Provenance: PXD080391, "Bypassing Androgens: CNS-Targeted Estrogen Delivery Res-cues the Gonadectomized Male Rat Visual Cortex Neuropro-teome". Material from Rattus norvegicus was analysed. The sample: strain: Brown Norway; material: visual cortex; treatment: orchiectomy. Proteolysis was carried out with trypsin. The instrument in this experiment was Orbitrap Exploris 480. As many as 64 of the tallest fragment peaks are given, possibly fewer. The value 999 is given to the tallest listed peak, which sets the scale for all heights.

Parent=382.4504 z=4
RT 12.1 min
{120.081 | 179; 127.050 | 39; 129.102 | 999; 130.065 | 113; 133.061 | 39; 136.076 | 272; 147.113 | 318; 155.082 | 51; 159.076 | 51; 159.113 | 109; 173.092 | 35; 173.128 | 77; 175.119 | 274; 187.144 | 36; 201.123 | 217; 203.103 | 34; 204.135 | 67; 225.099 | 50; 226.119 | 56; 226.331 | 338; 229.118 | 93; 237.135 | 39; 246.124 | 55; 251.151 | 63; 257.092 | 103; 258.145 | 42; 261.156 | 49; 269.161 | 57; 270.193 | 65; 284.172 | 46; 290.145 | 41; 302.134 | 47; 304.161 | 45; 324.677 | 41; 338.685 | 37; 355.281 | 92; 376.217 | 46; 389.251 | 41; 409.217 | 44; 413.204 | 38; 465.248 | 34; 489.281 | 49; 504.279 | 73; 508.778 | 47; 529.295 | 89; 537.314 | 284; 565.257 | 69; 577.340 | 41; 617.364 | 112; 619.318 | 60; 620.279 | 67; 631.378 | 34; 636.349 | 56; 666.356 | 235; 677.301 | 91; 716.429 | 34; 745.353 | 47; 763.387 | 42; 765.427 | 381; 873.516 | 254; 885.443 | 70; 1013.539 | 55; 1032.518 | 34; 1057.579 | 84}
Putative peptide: DGEVIKESKQEHK
Certainty: good
PTMs: none; Calculated monoisotopic mass: 1525.7736 Da; Precursor mass error: -0.7 ppm; Protein: Glial fibrillary acidic protein (Gfap, P47819); Location: 415-427; Observed mass: 1525.772 Da; Order taken from the database: D1-I5, E7-E11
Peak labels:
mz,ion
129.102,y1-H2O
147.113,y1
885.443,y7
1013.539,y8
284.172,y2